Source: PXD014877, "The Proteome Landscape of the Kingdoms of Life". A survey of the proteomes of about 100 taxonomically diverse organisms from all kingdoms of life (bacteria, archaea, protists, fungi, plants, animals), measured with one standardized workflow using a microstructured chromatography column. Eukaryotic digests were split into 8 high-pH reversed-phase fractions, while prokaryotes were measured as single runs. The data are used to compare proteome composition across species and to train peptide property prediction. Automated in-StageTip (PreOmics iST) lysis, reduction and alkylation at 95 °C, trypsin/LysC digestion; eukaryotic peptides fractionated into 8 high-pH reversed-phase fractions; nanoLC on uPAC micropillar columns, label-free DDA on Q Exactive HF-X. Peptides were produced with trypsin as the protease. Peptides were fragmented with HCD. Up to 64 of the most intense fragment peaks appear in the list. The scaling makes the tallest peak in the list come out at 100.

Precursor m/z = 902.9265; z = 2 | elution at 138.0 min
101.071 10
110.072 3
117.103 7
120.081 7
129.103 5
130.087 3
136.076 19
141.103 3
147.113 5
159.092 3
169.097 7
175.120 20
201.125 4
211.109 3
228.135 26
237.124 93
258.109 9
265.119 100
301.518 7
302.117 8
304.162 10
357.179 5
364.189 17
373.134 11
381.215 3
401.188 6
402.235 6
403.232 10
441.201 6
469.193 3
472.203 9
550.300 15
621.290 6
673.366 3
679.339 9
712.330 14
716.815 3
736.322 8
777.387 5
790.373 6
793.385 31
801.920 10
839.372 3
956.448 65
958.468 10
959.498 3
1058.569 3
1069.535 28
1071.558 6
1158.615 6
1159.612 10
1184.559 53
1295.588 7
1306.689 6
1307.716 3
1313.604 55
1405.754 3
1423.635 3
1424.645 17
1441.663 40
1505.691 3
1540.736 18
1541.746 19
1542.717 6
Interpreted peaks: {"y(1)": 175.120, "y(2)": 304.162, "y(3)": 403.232, "y(4)": 550.300, "y(5)": 679.339, "y(6)": 793.385, "y(7)": 956.448, "y(8)": 1069.535, "y(9)": 1184.559, "y(10)": 1313.604, "y(11)": 1441.663, "y(12)": 1540.736, "b(2)": 265.119, "b(3)": 364.189, "b(5)": 621.290, "b(6)": 736.322, "y(10)-H2O": 1295.588, "y(11)-NH3": 1424.645, "y(11)-H2O++": 712.330, "a(2)": 237.124, "VQ internal": 228.135, "QE internal": 258.109, "VQE internal": 357.179, "QED internal": 373.134, "VQED internal": 472.203, "immonium Q": 101.071, "immonium F": 120.081, "immonium Y": 136.076, "y(12) 13C": 1541.746}
Peptide candidates:
1. TYVQEDIYNEFVER	99%
Modified residues: none | Molecular formula: C81H117N19O28 | Calculated mass: 1803.8315 Da | Explained intensity: 81% | Bonds covered: 12 of 13 | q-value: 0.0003 | Protein match: aldehyde dehydrogenase (NAD(+)) (ALDH2, A0A8V1ABW8) | Precursor neutral mass: 1803.838 Da | Stretches of unproven order: T1-Y2